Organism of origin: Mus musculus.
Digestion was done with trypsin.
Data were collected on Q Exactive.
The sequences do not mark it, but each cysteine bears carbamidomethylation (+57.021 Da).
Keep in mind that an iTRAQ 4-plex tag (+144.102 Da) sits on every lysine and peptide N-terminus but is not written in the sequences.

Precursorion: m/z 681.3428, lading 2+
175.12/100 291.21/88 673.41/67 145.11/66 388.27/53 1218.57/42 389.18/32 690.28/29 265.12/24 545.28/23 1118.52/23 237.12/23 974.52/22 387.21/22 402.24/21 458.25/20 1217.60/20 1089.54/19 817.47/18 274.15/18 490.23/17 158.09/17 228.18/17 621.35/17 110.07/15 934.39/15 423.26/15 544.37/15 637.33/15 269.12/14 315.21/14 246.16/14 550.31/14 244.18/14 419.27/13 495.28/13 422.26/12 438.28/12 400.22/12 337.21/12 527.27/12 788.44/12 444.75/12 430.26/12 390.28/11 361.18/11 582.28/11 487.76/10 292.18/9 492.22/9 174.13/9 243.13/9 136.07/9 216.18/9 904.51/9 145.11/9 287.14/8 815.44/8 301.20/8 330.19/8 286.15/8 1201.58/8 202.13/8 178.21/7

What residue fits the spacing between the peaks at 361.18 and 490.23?
Here the gap is 129.05, a match for glutamate (E) with its residue mass of 129.04.

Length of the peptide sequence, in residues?
Residues: 12.

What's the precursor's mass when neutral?
The expression (m/z − 1.00728) × 2 evaluates to 1360.671 Da.

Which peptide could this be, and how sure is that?
VAIGGQSDEGER
Conf.: secure, 99%

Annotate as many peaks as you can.
whole tag 145.11; y1-17 158.09; y1 175.12; a1 216.18; b1 244.18; y2-18 286.15; y2-17 287.14; b2 315.21; y3 361.18; y4 490.23; y9 934.39; y11 1118.52